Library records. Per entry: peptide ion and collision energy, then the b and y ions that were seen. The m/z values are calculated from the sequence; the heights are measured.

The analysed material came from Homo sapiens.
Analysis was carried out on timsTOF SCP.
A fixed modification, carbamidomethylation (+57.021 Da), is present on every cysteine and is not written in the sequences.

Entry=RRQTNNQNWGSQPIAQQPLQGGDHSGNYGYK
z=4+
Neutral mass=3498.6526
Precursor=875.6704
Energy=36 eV
876.438 = 100 (b15(2+)), 735.851 = 61 (b12(2+)), 940.467 = 58 (b16(2+)), 506.755 = 55 (b8(2+)), 577.747 = 50 (y11(2+)), 788.357 = 45 (y7),
367.198 = 41 (y3), 840.919 = 29 (b14(2+)), 1154.486 = 21 (y11), 1282.545 = 15 (y12), 1173.594 = 14 (b20(2+)), 874.903 = 4 (y16(2+))

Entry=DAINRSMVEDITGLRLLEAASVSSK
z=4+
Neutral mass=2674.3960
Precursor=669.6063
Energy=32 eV
665.888 = 100 (y13(2+)), 673.324 = 93 (b12(2+)), 1016.483 = 92 (b9), 949.512 = 88 (b17(2+)), 716.412 = 72 (y14(2+)), 887.440 = 71 (b8),
649.352 = 69 (y7), 788.372 = 68 (b7)

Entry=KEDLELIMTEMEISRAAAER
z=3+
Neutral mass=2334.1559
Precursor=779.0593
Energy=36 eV
728.383 = 100 (b6), 373.172 = 83 (b3), 925.461 = 75 (y16(2+)), 982.003 = 74 (y17(2+)), 486.256 = 61 (b4), 841.467 = 60 (b7),
747.856 = 58 (y13(2+)), 860.940 = 54 (y15(2+)), 615.298 = 52 (b5), 258.145 = 40 (b2), 760.406 = 26 (y7), 304.162 = 10 (y2)

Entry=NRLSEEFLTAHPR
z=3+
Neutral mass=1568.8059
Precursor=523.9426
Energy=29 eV
581.315 = 100 (y5), 581.299 = 77 (b10(2+)), 600.310 = 69 (b5), 291.161 = 64 (y5(2+)), 545.780 = 63 (b9(2+)), 347.703 = 59 (y6(2+)),
876.421 = 57 (b7), 272.172 = 49 (y2), 409.231 = 48 (y3), 384.235 = 47 (b3), 365.180 = 47 (b6(2+)), 729.353 = 44 (b6),
649.828 = 40 (b11(2+)), 471.267 = 35 (b4), 271.151 = 33 (b2), 970.510 = 31 (y8), 694.399 = 30 (y6), 480.268 = 28 (y4),
841.468 = 24 (y7), 989.505 = 20 (b8), 1090.553 = 11 (b9)

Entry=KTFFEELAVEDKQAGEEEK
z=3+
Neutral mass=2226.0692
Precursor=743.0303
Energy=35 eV
783.396 = 100 (b13(2+)), 581.765 = 84 (y10(2+)), 976.468 = 77 (b17(2+)), 631.299 = 75 (y11(2+)), 459.730 = 71 (y8(2+)), 591.262 = 68 (y5),
925.936 = 68 (y16(2+)), 787.881 = 64 (y14(2+)), 966.493 = 63 (b8), 1040.989 = 63 (b18(2+)), 653.329 = 62 (b5), 276.155 = 60 (y2),
517.243 = 55 (y9(2+)), 999.471 = 54 (y17(2+)), 524.287 = 51 (b4), 1049.994 = 47 (y18(2+)), 895.456 = 43 (b7), 790.358 = 42 (y7),
662.299 = 40 (y6), 818.914 = 37 (b14(2+)), 852.402 = 36 (y15(2+)), 723.360 = 28 (y13(2+))

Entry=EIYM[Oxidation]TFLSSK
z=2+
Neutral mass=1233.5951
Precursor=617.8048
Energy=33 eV
243.134 = 100 (b2), 321.177 = 100 (y3), 829.412 = 57 (y7), 434.261 = 38 (y4), 581.329 = 19 (y5), 682.377 = 19 (y6)

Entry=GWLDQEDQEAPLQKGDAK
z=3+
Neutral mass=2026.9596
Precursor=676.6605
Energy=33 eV
778.881 = 100 (y14(2+)), 714.852 = 97 (y13(2+)), 892.937 = 82 (y16(2+)), 244.108 = 80 (b2), 390.198 = 79 (y4), 836.395 = 78 (y15(2+)),
650.331 = 62 (y12(2+)), 856.489 = 48 (y8), 729.320 = 46 (b6), 646.352 = 40 (y6), 518.293 = 28 (y5), 927.526 = 21 (y9)

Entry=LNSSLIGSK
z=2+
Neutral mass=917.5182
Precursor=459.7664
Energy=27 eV
402.198 = 100 (b4), 515.282 = 80 (b5), 517.334 = 69 (y5), 685.388 = 64 (b7), 315.166 = 61 (b3), 291.166 = 61 (y3),
691.398 = 56 (y7), 628.366 = 50 (b6), 404.250 = 43 (y4)